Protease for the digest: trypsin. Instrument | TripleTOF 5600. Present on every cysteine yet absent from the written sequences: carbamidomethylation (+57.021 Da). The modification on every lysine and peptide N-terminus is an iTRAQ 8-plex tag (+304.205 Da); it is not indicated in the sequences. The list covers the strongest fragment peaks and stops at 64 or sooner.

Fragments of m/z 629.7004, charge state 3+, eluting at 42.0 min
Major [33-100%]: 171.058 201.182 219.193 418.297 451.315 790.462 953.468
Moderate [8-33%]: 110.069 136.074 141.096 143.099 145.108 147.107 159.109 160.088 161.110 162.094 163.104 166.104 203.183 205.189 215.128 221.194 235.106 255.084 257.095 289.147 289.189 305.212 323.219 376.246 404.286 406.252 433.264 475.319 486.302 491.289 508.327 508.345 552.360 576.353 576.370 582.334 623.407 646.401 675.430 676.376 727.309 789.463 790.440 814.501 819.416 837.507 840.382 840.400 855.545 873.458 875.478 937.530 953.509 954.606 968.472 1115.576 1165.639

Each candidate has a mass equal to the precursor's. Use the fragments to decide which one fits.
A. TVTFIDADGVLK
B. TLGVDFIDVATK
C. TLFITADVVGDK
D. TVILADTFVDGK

B (TLGVDFIDVATK).

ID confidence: very strong
Peaks accounted for: 451.315: y1, 790.462: b5, 937.530: b6, 552.360: y2, 305.212: cleaved tag, 623.407: y3, 1165.639: b8, 837.507: y5, 676.376: y10-NH3 2+, 675.430: b4, 576.370: b3, 406.252: b1